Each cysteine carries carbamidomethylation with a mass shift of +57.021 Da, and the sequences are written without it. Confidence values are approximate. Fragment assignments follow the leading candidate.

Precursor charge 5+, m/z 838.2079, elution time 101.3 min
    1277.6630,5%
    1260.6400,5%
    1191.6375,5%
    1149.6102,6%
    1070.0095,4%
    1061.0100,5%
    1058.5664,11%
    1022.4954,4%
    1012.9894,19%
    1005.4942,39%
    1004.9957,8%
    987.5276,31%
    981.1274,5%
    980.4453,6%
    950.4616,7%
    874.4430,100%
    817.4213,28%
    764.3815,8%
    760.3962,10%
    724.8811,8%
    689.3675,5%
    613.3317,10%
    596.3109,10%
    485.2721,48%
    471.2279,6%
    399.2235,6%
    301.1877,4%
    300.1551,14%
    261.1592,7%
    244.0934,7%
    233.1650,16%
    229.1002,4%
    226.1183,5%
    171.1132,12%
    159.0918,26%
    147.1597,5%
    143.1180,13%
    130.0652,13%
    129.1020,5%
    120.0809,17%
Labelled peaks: 301.1877 (y3 +GPK) | 485.2721 (y5 +PS) | 613.3317 (y6 +Q) | 760.3962 (y7 +F) | 817.4213 (y8 +G) | 874.4430 (y9 +G) | 987.5276 (y10 +L) | 1058.5664 (y11 +A) | 261.1592 (b2 +LF) | 981.1274 (b26³⁺) | 129.1020 (y1-H2O) | 596.3109 (y6-NH3) | 233.1650 (a2) | 143.1180 (int(AV-CO)) | 171.1132 (int(AV)) | 226.1183 (int(QP)) | 229.1002 (int(PM)) | 300.1551 (int(AVE)) | 399.2235 (int(AVEV)) | 471.2279 (int(PMIE)) | 120.0809 (Imm-F) | 159.0918 (Imm-W)
Proposed peptides:
1. LFPVCHDSDESDTAKAVEVQNKPMIEWALGGFQPSGPK selected as M+2 - 85%
2. other - 15%
Explained intensity: 71%
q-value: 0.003
Precursor neutral mass: 4186.003 Da (M+2 peak)
Order taken from the database: L1-F2, P3-E26, P34-S35, G36-K38

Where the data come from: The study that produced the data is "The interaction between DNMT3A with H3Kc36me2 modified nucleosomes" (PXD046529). The sample was prepared from Homo sapiens. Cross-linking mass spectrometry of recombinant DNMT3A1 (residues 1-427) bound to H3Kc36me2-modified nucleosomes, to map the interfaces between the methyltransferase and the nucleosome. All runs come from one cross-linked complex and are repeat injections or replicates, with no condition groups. Experimental condition: material: recombinant DNMT3A1 (1-427) in complex with H3Kc36me2 nucleosomes; treatment: EDC/sulfo-NHS cross-linking; extract: gel bands above DNMT3A1 1-427, tryptic digest. Proteins were subjected to digestion with trypsin. Recorded on Orbitrap Fusion Lumos.